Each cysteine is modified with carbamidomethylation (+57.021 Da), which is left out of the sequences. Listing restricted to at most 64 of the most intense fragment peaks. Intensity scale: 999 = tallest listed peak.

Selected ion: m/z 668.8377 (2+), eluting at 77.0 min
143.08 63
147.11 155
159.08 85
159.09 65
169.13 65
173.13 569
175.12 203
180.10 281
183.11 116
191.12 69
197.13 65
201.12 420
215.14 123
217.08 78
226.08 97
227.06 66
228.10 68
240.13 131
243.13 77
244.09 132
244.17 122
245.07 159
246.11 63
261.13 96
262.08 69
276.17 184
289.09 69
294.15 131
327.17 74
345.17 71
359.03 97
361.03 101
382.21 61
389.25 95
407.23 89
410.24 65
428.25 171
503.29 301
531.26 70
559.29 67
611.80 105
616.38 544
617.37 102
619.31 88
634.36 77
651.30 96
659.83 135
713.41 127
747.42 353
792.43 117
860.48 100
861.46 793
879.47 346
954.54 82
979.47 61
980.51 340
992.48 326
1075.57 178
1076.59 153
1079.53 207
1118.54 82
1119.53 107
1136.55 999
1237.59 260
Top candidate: VTGSMNMLNLTR (99%)
Molecular formula: C54H97N17O18S2; Backbone bonds with an ion: 11 of 11; Source protein: Small ribosomal subunit protein uS5m (Mrps5, G3H025); Location: 337-348; Protein's organism: Cricetulus griseus; Measured neutral mass: 1335.661 Da
Peak assignments:
143.08 63 unknown
147.11 155 unknown
159.08 85 internal TG
159.09 65 unknown
169.13 65 unknown
173.13 569 a2
175.12 203 y1
180.10 281 unknown
183.11 116 b2-H2O
191.12 69 unknown
197.13 65 internal LT-H2O
201.12 420 b2
215.14 123 internal LT
217.08 78 unknown
226.08 97 unknown
227.06 66 unknown
228.10 68 internal TGS-H2O
240.13 131 b3-H2O
243.13 77 unknown
244.09 132 unknown
244.17 122 unknown
245.07 159 unknown
246.11 63 internal TGS
261.13 96 unknown
262.08 69 unknown
276.17 184 y2
289.09 69 unknown
294.15 131 unknown
327.17 74 b4-H2O
345.17 71 b4
359.03 97 unknown
361.03 101 unknown
382.21 61 unknown
389.25 95 y3
407.23 89 unknown
410.24 65 unknown
428.25 171 unknown
503.29 301 y4
531.26 70 unknown
559.29 67 unknown
611.80 105 unknown
616.38 544 y5
617.37 102 unknown
619.31 88 y11²⁺
634.36 77 unknown
651.30 96 unknown
659.83 135 precursor-H2O²⁺
713.41 127 unknown
747.42 353 y6
792.43 117 unknown
860.48 100 unknown
861.46 793 y7
879.47 346 unknown
954.54 82 unknown
979.47 61 unknown
980.51 340 unknown
992.48 326 unknown
1075.57 178 unknown
1076.59 153 unknown
1079.53 207 y9
1118.54 82 y10-H2O
1119.53 107 y10-NH3
1136.55 999 y10
1237.59 260 y11

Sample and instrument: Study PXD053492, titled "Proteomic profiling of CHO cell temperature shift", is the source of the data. The sample was prepared from Cricetulus griseus. The study asks how lowering culture temperature changes the proteome of a monoclonal antibody-producing CHO-K1 cell line. Shake-flask cultures were grown at 37 °C, and after 48 h some flasks were shifted to 31 °C while the others stayed at 37 °C. Cells were sampled for label-free LC-MS/MS proteomics. The protease used was trypsin. Measured on Orbitrap Eclipse (HCD).